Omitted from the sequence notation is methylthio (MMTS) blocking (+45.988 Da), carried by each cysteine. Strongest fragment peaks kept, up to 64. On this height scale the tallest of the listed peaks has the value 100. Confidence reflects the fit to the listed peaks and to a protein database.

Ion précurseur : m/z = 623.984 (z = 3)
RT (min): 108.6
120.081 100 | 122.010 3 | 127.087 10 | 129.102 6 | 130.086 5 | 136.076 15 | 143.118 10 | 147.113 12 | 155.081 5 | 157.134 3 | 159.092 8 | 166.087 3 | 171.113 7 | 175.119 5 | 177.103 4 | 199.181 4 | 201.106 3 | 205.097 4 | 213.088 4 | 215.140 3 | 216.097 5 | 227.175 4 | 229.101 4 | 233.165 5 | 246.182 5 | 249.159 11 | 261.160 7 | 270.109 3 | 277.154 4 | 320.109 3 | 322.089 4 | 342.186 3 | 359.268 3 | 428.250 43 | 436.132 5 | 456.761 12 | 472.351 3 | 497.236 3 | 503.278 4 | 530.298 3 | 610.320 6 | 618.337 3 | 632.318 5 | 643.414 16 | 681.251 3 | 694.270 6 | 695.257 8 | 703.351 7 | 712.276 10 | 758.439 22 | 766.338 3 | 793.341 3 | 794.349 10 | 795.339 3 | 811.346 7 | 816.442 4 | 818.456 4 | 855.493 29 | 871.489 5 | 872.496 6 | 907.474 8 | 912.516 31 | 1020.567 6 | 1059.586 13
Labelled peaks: 120.081 immonium F; 428.250 y8^2+; 912.516 y9; 855.493 y8; 758.439 y7; 643.414 y6; 136.076 immonium Y; 1059.586 y10; 147.113 y1; 456.761 y9^2+; 249.159 a2; 143.118 internal-AV-CO; 712.276 b6; 127.087 internal-GP-CO; 695.257 b6-NH3; 171.113 internal-AV; 811.346 b7; 694.270 b6-H2O; 610.320 internal-PDGNLL; 129.102 y1-H2O; 246.182 y2; 216.097 internal-NT; 436.132 internal-NTCA; 155.081 internal-GP; 130.086 y1-NH3; 199.181 internal-LL-CO; 205.097 internal-FG; 213.088 internal-PD; 227.175 internal-LL; 322.089 internal-TCA; 277.154 b2; 177.103 internal-FG-CO; 497.236 internal-PDGNL; 359.268 y3; 472.351 y4; 320.109 internal-CAV; 793.341 b7-H2O; 270.109 internal-GPD; 530.298 y10^2+
Suggested sequence: LYNTCAVFGPDGNLLVK
Match probability: 99%
Next best: none
Protein: Omega-amidase NIT2 (Nit2, Q497B0)
Organism: Rattus norvegicus
Order not fixed by the main ion series: L1-Y2, N3-A6, G12-N13

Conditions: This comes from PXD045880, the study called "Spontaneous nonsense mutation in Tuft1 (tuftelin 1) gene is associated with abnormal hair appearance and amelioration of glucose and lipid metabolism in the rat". The sample was obtained from Rattus norvegicus. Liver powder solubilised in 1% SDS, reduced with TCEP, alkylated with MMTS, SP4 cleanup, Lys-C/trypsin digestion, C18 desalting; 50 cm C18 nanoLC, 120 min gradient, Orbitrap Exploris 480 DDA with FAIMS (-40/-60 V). Proteins were cut into peptides with trypsin. Which instrument and fragmentation? Orbitrap Exploris 480 and HCD.